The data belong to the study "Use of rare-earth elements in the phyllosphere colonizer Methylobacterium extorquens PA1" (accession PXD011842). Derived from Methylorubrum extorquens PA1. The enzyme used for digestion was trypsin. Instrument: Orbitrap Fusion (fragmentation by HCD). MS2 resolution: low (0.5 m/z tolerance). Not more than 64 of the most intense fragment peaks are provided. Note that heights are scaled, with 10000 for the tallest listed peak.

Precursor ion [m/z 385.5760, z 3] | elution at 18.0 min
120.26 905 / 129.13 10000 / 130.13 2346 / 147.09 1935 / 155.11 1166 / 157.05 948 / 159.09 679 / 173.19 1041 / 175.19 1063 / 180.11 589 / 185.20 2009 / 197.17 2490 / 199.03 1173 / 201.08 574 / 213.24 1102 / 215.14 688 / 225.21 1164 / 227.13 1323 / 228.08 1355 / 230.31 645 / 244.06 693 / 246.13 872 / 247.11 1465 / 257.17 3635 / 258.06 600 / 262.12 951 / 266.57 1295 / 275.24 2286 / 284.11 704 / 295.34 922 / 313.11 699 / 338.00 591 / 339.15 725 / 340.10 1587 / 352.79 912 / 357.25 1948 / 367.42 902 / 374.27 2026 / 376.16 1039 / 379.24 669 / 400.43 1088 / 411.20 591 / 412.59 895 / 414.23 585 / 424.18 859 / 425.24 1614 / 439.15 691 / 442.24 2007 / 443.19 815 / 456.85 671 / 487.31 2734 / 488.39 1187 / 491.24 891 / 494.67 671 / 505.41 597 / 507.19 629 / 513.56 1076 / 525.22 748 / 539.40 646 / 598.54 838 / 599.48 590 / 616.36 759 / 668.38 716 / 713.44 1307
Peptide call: KLAEPELVKK, 0.99
Chemical formula: C53H95N13O15; Precursor error: -0.8 ppm; Bonds covered: 7 of 9; Protein: CarD family transcriptional regulator (BK022_12415, A0A1S1P0B5); Residues: 72-81; Measured neutral mass: 1153.706 Da
Marked peaks: y1-H2O 129.13; y1 147.09; y2-H2O 257.17; y2 275.24; b3 313.11; y6^2 or y3-NH3 357.25; y3 374.27; a4 414.23; b4-NH3 425.24; b4 442.24; b4 isotope 443.19; y4 487.31; y4 isotope 488.39; b5 539.40; y5 616.36; b6 668.38; y6 713.44